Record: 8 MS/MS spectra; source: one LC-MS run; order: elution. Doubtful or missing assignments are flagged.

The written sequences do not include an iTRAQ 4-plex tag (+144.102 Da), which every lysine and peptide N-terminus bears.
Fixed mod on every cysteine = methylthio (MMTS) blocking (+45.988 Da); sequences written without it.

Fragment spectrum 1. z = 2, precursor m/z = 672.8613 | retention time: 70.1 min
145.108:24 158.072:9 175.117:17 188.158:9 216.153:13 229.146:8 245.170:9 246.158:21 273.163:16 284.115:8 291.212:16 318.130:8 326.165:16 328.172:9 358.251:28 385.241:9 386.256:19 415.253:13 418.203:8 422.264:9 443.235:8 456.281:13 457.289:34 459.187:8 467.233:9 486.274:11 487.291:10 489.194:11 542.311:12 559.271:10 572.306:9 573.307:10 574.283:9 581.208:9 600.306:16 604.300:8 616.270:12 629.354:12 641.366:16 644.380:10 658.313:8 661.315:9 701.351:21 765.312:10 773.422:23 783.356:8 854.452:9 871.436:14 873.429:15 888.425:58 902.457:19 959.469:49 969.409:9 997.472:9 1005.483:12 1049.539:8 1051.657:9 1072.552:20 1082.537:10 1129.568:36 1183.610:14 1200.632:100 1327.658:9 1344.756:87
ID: AGIAPIEMGEGR (0.75)
Assigned peaks:
145.108 24 intact tag
158.072 9 ?
175.117 17 y1
188.158 9 ?
216.153 13 ?
229.146 8 ?
245.170 9 a2
246.158 21 ?
273.163 16 b2
284.115 8 ?
291.212 16 ?
318.130 8 ?
326.165 16 ?
328.172 9 ?
358.251 28 a3
385.241 9 ?
386.256 19 b3
415.253 13 ?
418.203 8 y4
422.264 9 ?
443.235 8 ?
456.281 13 ?
457.289 34 b4
459.187 8 ?
467.233 9 ?
486.274 11 ?
487.291 10 ?
489.194 11 ?
542.311 12 ?
559.271 10 ?
572.306 9 ?
573.307 10 ?
574.283 9 ?
581.208 9 ?
600.306 16 ?
604.300 8 ?
616.270 12 ?
629.354 12 ?
641.366 16 ?
644.380 10 ?
658.313 8 ?
661.315 9 ?
701.351 21 ?
765.312 10 ?
773.422 23 ?
783.356 8 ?
854.452 9 ?
871.436 14 ?
873.429 15 ?
888.425 58 y8
902.457 19 ?
959.469 49 y9
969.409 9 ?
997.472 9 ?
1005.483 12 ?
1049.539 8 ?
1051.657 9 ?
1072.552 20 y10
1082.537 10 ?
1129.568 36 y11
1183.610 14 ?
1200.632 100 ?
1327.658 9 ?
1344.756 87 ?

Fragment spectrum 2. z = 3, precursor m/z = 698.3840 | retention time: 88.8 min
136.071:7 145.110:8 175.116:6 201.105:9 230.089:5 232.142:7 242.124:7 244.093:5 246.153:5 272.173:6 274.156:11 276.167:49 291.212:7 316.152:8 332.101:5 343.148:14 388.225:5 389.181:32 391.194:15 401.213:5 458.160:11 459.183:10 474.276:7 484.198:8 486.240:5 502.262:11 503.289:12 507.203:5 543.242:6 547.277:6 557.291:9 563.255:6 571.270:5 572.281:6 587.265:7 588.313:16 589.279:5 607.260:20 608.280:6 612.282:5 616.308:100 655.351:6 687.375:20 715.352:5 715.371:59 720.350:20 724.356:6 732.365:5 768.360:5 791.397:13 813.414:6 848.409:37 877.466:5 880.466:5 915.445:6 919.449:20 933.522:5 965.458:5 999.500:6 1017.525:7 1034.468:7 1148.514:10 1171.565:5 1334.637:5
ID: unidentified

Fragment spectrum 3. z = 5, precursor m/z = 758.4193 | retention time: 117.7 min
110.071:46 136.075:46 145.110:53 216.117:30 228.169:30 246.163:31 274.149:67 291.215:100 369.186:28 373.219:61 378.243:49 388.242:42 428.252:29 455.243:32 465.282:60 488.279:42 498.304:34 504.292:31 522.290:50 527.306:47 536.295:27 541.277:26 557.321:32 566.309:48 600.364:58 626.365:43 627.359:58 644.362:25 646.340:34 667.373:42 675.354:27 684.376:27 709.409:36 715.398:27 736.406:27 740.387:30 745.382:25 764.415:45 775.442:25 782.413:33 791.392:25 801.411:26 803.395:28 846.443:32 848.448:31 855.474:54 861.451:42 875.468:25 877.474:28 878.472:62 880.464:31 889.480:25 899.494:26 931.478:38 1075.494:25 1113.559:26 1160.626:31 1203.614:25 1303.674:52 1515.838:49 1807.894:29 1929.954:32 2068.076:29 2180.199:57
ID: EVPGVTQVSFDPKQEHLIVVQYQPNTTSSK (0.90)
Assigned peaks:
110.071 46 immonium H
136.075 46 immonium Y
145.110 53 intact tag
216.117 30 ?
228.169 30 ?
246.163 31 ?
274.149 67 b1
291.215 100 y1
369.186 28 ?
373.219 61 b2
378.243 49 y2
388.242 42 ?
428.252 29 int(VTQV)
455.243 32 ?
465.282 60 y3
488.279 42 ?
498.304 34 ?
504.292 31 ?
522.290 50 ?
527.306 47 ?
536.295 27 ?
541.277 26 ?
557.321 32 ?
566.309 48 ?
600.364 58 ?
626.365 43 b5
627.359 58 int(PKQE)
644.362 25 ?
646.340 34 ?
667.373 42 y5
675.354 27 ?
684.376 27 ?
709.409 36 b6-18
715.398 27 ?
736.406 27 ?
740.387 30 ?
745.382 25 ?
764.415 45 int(PKQEH)
775.442 25 ?
782.413 33 ?
791.392 25 ?
801.411 26 ?
803.395 28 ?
846.443 32 ?
848.448 31 ?
855.474 54 b7
861.451 42 y7-17
875.468 25 ?
877.474 28 ?
878.472 62 y7
880.464 31 ?
889.480 25 ?
899.494 26 ?
931.478 38 ?
1075.494 25 ?
1113.559 26 ?
1160.626 31 ?
1203.614 25 ?
1303.674 52 b11
1515.838 49 ?
1807.894 29 ?
1929.954 32 ?
2068.076 29 ?
2180.199 57 b17

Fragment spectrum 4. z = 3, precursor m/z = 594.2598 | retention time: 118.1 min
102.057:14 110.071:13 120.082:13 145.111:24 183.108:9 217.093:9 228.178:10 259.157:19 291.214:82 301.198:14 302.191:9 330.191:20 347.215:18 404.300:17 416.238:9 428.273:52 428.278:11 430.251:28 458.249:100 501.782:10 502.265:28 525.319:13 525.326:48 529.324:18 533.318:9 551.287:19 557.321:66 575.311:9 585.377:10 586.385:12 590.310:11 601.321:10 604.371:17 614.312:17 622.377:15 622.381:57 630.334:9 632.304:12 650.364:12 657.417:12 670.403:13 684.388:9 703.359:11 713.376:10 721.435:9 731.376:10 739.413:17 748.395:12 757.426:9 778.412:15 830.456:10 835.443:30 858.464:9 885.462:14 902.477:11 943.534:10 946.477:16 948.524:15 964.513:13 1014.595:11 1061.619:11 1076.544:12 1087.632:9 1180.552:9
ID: unassigned

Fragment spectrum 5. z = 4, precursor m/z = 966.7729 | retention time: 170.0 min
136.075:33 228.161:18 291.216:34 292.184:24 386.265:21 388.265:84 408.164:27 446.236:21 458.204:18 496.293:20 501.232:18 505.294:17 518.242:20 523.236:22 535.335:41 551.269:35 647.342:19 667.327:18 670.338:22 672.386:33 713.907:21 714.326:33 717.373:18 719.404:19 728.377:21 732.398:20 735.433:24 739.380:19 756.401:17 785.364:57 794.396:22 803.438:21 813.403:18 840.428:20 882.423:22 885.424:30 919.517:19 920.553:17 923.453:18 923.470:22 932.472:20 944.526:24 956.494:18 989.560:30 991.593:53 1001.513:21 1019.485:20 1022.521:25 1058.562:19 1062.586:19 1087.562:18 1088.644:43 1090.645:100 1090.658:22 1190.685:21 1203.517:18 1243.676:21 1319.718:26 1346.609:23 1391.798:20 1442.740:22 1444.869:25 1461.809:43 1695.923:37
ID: none found

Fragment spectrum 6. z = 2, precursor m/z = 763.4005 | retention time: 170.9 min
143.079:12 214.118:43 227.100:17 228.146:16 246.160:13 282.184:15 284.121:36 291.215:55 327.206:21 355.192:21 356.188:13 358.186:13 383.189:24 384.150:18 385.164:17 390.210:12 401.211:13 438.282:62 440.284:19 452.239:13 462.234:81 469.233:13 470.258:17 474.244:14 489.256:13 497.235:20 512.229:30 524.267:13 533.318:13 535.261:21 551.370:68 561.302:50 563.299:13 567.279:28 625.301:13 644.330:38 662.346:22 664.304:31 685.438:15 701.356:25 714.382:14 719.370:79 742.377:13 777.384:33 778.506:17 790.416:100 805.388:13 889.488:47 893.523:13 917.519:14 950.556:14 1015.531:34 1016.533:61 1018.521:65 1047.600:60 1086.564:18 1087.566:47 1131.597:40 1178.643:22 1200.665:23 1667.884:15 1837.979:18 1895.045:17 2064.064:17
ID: unknown

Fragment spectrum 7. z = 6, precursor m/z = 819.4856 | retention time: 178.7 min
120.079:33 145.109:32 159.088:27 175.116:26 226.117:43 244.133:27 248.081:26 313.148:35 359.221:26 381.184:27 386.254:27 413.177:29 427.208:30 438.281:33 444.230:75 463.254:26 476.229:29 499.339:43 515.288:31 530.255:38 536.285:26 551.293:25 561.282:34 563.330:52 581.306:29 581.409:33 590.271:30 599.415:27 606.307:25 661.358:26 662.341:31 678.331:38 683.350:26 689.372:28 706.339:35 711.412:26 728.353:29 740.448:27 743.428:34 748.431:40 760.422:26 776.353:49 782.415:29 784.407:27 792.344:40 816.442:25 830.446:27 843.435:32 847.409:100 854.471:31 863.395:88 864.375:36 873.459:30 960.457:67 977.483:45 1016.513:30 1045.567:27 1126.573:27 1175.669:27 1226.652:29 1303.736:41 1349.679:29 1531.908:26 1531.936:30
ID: no peptide assigned

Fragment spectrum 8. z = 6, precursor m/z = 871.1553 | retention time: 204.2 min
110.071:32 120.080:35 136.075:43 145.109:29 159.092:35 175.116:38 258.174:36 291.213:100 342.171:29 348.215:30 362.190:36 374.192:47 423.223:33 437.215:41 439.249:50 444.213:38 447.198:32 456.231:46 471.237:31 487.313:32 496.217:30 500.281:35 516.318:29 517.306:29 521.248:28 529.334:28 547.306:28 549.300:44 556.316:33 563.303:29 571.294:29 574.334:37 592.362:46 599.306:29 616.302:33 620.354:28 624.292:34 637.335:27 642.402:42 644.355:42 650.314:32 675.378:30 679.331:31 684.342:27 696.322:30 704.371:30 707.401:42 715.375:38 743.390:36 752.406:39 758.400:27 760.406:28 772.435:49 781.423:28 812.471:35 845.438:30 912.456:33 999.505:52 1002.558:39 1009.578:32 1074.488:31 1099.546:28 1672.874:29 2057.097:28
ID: unidentified

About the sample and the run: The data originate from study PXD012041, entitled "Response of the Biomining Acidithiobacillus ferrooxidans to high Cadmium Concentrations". Organism: Acidithiobacillus ferrooxidans ATCC 53993. Protein digestion was performed with trypsin. Source instrument: TripleTOF 5600.